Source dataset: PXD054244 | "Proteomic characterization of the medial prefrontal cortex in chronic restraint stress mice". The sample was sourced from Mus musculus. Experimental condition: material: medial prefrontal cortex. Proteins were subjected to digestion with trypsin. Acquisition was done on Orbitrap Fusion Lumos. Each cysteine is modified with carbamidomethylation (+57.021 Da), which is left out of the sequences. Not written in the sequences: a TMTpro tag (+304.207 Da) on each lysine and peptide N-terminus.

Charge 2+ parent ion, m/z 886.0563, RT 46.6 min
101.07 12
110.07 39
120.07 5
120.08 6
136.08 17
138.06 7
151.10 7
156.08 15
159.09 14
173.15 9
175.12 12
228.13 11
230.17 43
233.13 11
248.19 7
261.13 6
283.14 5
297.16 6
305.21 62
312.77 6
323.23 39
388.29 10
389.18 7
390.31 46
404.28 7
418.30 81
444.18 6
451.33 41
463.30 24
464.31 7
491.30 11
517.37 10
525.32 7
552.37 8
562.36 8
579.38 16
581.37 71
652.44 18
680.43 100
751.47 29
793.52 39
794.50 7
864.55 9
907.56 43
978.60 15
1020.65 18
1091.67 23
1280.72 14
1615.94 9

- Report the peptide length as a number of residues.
  Residue count: 10.

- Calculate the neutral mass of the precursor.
  Multiplying (m/z − 1.00728) by 2 gives a neutral mass of 1770.098 Da.

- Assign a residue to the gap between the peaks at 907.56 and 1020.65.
  The separation is 113.09, consistent with leucine or isoleucine (L/I) at residue mass 113.08.

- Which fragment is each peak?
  [(101.07, "Q immonium"), (136.08, "Y immonium"), (228.13, "int. IN"), (305.21, "tag ion"), (390.31, "a1"), (418.30, "b1"), (451.33, "y1"), (562.36, "y2-NH3"), (579.38, "y2"), (581.37, "b2"), (652.44, "a3"), (680.43, "b3"), (751.47, "y4"), (793.52, "b4"), (864.55, "y5"), (907.56, "b5"), (978.60, "y6"), (1020.65, "b6"), (1091.67, "b7")]

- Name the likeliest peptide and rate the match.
  IYVINIATQK
Chance of being right: 0.99

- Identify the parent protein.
  Protein piccolo (Pclo, Q9QYX7), residues 4979 to 4988.

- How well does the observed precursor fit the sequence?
  Referenced to the computed m/z of 886.0523, the error is +4.5 ppm.